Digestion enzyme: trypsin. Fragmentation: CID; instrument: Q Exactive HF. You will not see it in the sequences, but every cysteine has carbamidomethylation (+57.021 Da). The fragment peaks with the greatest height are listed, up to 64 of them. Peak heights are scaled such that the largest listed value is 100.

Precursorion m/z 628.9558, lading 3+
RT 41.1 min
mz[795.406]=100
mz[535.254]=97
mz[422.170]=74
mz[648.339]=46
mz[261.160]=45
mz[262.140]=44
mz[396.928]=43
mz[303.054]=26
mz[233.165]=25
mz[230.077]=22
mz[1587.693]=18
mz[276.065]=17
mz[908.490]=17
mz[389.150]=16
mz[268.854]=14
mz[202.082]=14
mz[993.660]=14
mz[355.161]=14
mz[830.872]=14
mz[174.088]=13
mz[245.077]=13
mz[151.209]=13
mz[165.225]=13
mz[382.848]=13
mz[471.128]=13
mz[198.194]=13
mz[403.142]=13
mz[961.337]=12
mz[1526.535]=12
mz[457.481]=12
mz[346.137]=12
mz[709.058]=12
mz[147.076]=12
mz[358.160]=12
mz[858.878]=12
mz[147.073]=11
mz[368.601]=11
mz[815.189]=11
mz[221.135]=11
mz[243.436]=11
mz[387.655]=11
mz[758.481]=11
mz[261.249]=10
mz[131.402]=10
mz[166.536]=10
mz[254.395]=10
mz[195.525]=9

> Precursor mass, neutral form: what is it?
A neutral mass of 1883.846 Da follows from (m/z − 1.00728) × 3.

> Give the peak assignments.
y6 795.406
y4 535.254
y3 422.170
y5 648.339
internal IF 261.160
y2 262.140
internal IF-CO 233.165
internal GGD 230.077
internal CD 276.065
y7 908.490
internal LCD 389.150
b2 202.082
a2 174.088
internal DE 245.077
b4 346.137
internal DEI 358.160

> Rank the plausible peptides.
NSGSCLGGDEIFLLCDK, confident

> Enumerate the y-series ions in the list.
y2, y3, y4, y5, y6 and y7.

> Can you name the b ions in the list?
b2 and b4.

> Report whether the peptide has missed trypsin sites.
Zero missed sites.

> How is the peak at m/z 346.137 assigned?
The peak at m/z 346.137 is b4: the first 4 residues (NSGS), charge 1+.